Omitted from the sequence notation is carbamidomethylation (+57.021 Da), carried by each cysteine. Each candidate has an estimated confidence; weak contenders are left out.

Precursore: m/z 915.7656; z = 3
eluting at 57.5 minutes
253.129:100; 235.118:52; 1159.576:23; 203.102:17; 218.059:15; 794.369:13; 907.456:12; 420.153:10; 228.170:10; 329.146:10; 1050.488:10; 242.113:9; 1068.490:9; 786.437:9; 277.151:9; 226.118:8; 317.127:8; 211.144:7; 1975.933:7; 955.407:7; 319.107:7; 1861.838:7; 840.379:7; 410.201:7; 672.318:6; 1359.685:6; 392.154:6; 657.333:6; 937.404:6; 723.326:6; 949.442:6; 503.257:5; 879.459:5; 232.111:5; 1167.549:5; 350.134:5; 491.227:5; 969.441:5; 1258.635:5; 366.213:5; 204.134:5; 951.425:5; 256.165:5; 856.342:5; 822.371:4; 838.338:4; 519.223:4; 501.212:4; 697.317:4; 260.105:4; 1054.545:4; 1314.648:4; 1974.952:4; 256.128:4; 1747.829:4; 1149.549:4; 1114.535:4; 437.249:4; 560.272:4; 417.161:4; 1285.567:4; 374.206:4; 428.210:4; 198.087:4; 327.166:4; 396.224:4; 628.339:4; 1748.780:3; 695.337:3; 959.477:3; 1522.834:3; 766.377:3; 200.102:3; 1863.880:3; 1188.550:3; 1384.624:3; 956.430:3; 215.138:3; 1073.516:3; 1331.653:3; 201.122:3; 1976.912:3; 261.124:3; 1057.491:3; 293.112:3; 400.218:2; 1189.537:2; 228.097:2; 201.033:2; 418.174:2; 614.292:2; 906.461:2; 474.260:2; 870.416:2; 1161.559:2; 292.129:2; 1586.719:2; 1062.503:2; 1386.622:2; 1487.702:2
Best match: TTGCVLDSGDGVSHTVPIYEGYALPH (0.90)
PTMs: only the fixed ones; Formula: C120H181N31O41S; Calculated monoisotopic mass: 2744.2752 Da; Mass error: -0.1 ppm; Matched intensity: 47%; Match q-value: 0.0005; Measured neutral mass: 2744.275 Da; Cleavage: one end was not made by the enzyme; Residues whose order the peaks leave open: G3-C4, D7-H14, P17-I18, Y19-E20, G21-Y22, P25-H26
Matched peaks:
  203.102 b2
  235.118 y2-H2O
  242.113 b3-H2O
  253.129 y2
  292.129 GYA internal
  317.127 GCV internal
  319.107 TGC internal
  329.146 GDGV internal
  350.134 YEG internal
  366.213 y3
  374.206 PIY internal
  418.174 TGCV internal
  420.153 b4
  437.249 y4
  491.227 a5
  501.212 b5-H2O
  519.223 b5
  560.272 PIYEG internal
  614.292 b6-H2O
  657.333 y6
  949.442 y8
  1057.491 y20++
  1159.576 y10
  1258.635 y11
  1359.685 y12
  1586.719 b16

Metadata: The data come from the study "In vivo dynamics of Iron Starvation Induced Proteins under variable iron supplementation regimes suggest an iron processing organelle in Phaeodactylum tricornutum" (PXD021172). Sample from Phaeodactylum tricornutum. Recorded for this sample: material: cells. The protein sample was treated with trypsin for digestion. Run on Q Exactive Plus.